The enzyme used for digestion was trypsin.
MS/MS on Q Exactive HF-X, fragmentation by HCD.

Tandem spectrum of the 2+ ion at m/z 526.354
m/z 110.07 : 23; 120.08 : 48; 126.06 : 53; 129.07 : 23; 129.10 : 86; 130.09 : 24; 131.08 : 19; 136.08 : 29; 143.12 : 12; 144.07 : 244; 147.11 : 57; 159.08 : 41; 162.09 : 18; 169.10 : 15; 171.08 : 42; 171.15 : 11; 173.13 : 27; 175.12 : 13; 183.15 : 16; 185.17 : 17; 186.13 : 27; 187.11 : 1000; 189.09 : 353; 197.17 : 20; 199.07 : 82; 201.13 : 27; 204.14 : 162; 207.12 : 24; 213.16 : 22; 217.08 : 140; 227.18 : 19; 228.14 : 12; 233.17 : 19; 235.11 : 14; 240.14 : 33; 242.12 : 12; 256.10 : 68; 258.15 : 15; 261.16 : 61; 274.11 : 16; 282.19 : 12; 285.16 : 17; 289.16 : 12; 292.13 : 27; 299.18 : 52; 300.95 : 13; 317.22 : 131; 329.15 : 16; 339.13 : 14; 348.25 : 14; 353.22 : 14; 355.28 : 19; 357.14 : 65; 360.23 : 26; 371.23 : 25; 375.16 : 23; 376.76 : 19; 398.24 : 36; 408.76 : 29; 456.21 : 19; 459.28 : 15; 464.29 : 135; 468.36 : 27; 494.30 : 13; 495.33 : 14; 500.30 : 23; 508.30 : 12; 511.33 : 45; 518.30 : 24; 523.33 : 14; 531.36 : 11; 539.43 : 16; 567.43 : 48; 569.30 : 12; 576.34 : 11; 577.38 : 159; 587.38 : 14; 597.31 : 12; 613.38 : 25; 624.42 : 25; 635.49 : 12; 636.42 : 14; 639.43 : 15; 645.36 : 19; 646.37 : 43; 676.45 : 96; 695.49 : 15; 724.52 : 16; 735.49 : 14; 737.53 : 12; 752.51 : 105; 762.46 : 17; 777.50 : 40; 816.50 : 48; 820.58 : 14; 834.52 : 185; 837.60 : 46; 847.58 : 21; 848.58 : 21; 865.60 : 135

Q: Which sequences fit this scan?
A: KIILVQGLPA
Match confidence: 99%
Next best: none in contention

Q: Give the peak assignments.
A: 169.10 (y2-H2O), 187.11 (y2), 282.19 (y3-H2O), 285.16 (int. VQG), 299.18 (int. QGL), 348.25 (b6 2+), 355.28 (b3), 376.76 (b7 2+), 398.24 (int. LVQG), 468.36 (b4), 567.43 (b5), 695.49 (b6), 724.52 (a7), 735.49 (b7-NH3), 752.51 (b7), 837.60 (a8), 847.58 (b8-H2O), 848.58 (b8-NH3), 865.60 (b8)